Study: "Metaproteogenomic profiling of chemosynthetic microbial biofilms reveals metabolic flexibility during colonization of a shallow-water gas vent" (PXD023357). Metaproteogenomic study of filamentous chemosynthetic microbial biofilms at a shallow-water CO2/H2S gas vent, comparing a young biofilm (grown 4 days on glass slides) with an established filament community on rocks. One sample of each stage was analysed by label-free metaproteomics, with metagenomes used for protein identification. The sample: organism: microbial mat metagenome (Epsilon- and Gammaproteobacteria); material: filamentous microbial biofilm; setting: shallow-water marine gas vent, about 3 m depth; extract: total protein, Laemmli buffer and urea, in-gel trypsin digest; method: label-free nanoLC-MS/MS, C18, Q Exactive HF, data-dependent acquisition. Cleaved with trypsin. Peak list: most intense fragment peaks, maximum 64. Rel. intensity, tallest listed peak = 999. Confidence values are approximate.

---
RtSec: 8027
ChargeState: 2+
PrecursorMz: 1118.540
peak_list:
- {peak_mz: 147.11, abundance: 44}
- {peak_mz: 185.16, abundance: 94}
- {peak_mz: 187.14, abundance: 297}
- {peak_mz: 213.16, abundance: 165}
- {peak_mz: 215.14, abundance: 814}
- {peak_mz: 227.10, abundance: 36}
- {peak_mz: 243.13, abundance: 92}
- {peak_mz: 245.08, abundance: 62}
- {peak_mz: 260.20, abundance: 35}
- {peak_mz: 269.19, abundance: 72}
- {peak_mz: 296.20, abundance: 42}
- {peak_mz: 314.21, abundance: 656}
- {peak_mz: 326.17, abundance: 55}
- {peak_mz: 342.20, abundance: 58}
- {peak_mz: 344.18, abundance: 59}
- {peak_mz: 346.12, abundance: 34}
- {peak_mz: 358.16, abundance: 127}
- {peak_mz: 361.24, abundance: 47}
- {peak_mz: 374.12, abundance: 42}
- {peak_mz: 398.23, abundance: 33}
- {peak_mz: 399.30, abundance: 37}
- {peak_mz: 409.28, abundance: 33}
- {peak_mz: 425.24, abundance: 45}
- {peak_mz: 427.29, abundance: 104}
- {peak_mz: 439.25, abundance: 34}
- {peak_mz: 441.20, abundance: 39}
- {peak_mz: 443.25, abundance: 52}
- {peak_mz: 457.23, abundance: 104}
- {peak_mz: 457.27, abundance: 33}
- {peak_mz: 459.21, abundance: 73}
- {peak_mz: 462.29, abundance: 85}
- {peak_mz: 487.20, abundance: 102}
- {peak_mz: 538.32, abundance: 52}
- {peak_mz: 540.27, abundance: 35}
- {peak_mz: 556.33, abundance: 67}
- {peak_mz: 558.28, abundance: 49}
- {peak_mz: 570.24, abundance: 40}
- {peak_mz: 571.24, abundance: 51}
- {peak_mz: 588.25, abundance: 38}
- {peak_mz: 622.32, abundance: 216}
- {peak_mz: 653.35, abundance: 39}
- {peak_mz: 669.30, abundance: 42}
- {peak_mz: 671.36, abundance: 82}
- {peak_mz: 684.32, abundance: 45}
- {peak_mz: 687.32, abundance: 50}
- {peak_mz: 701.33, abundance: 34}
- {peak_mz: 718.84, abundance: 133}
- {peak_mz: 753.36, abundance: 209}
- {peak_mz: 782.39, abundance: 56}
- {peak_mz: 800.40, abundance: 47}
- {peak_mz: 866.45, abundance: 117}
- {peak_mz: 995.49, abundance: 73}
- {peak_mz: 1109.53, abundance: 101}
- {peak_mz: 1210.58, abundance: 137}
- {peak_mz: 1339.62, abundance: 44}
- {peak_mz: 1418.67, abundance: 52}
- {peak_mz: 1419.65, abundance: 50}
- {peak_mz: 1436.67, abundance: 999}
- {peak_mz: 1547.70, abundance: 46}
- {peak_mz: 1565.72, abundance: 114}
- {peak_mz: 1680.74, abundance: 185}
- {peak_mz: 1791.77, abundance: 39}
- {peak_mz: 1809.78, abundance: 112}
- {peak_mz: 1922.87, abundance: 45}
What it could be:
  TLVLEDEPETNELMC[Carbamidomethyl]TTLK, 0.99
Modified residues: carbamidomethylation on C15; Cleavages seen: 17 of 18; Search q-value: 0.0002
Annotated peaks:
| m/z | ion |
|---|---|
| 147.11 | y1 |
| 260.20 | y2 |
| 361.24 | y3 |
| 462.29 | y4 |
| 622.32 | y5 |
| 753.36 | y6 |
| 866.45 | y7 |
| 995.49 | y8 |
| 1109.53 | y9 |
| 1210.58 | y10 |
| 1339.62 | y11 |
| 1436.67 | y12 |
| 718.84 | y12^2 |
| 1565.72 | y13 |
| 1680.74 | y14 |
| 1809.78 | y15 |
| 1922.87 | y16 |
| 215.14 | b2 |
| 314.21 | b3 |
| 427.29 | b4 |
| 556.33 | b5 |
| 671.36 | b6 |
| 800.40 | b7 |
| 1418.67 | y12-H2O |
| 1419.65 | y12-NH3 |
| 1547.70 | y13-H2O |
| 1791.77 | y15-H2O |
| 296.20 | b3-H2O |
| 409.28 | b4-H2O |
| 538.32 | b5-H2O |
| 653.35 | b6-H2O |
| 782.39 | b7-H2O |
| 187.14 | a2 |
| 399.30 | a4 |
| 185.16 | internal-LV-CO |
| 213.16 | internal-LV |
| 227.10 | internal-EP |
| 243.13 | internal-LE |
| 245.08 | internal-ED |
| 342.20 | internal-VLE |
| 358.16 | internal-LED |
| 374.12 | internal-EDE |
| 457.23 | internal-VLED |
| 487.20 | internal-LEDE |
| 571.24 | internal-PETNE |
| 684.32 | internal-PETNEL |